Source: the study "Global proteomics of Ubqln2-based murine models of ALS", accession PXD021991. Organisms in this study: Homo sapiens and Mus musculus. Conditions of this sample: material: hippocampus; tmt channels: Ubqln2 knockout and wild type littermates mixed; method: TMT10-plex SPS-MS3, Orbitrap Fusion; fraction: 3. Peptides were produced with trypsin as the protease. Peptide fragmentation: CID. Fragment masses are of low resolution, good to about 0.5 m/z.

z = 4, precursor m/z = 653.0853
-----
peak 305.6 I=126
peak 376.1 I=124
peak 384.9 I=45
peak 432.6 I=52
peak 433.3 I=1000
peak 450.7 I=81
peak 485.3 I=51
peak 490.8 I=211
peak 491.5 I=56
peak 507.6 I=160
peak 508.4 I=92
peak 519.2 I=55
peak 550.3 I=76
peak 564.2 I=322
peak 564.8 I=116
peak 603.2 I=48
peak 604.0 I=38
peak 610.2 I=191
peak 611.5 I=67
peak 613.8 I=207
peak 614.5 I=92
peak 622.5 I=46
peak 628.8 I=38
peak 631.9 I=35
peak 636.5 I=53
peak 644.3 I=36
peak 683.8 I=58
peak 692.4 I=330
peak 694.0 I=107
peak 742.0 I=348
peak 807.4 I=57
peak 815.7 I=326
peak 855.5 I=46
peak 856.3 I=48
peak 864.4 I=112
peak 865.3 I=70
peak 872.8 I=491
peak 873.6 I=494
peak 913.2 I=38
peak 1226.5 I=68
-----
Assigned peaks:
376.1,y1
610.2,y3
305.6,y3²⁺
384.9,y5²⁺
433.3,y6²⁺
490.8,y7²⁺
692.4,y10²⁺
742.0,y11²⁺
855.5,y13²⁺
485.3,b3
622.5,b4
450.7,b6²⁺
507.6,b7²⁺
564.2,b8²⁺
1226.5,b9
613.8,b9²⁺
694.0,b10²⁺
815.7,b12²⁺
872.8,b13²⁺
864.4,b13-NH3²⁺ or b13-H2O²⁺
Candidate sequences:
* (+229.16)-ALAHYDNIVC(+57.02)QDDPSAPHK(+229.16): 99%
Mods: a TMT 6/10/11-plex tag on the N-terminus, carbamidomethylation on C10 and a TMT 6/10/11-plex tag on K19; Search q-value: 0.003; Protein match: Chondroitin sulfate proteoglycan 5 (Cspg5, Q71M36); Position in protein: 503-521; Taxon: Mus musculus